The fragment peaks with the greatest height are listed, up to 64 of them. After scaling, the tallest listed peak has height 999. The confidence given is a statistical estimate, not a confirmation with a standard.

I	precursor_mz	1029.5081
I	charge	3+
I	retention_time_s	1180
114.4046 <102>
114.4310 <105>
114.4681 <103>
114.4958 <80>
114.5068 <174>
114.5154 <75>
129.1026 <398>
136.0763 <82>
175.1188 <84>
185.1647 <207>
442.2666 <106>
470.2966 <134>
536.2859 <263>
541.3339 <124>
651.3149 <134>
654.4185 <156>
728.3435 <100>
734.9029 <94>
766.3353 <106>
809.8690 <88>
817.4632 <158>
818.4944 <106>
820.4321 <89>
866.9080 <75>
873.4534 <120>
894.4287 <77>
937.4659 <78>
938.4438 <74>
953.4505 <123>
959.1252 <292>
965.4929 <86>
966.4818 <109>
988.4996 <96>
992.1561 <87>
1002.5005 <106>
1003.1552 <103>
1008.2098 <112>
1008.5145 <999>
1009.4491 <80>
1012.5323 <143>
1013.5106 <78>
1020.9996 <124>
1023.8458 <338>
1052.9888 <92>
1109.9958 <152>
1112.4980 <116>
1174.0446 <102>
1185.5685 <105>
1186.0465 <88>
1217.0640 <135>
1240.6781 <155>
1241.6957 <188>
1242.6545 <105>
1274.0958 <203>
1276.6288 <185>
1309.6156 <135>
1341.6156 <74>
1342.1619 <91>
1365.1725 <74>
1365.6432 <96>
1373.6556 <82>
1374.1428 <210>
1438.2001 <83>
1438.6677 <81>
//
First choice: LVKEALSKNNEELYNTQM[Oxidation]AKDDFGNAK, probability 90%
Modified residues: oxidation on M18
Calculated mass: 3085.5026 Da
Precursor error: -0.1 ppm
Bond coverage: 12 of 26
Organism: Methanococcus maripaludis
Observed mass: 3085.502 Da
Order not fixed by the main ion series: L1-K3, S7-L13, T16-Q17, M18-A19, F23-K27
Explained peaks:
ion	m/z
y1-H2O	129.10
imm. Y	136.08
a2	185.16
KEAL internal	442.27
b4	470.30
y5	536.29
b5	541.33
y6	651.31
b6	654.42
y13++	728.34
b13++	734.90
y7	766.34
y14++	809.87
b15++	873.45
y8	894.43
prec-NH3+++	1023.85
y10	1112.50
y21++	1217.06
y12	1341.62
y24++	1373.66

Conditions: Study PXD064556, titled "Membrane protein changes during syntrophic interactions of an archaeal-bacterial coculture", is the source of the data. Species in the dataset: Nitratidesulfovibrio vulgaris str. Hildenborough and Methanococcus maripaludis S2. Conditions of this sample: treatment: monoculture; material: whole cells; medium: CCMA medium, anaerobic, 37 °C; time: stationary phase. The protease here was trypsin. Acquisition details: instrument Orbitrap Exploris 480, fragmentation HCD.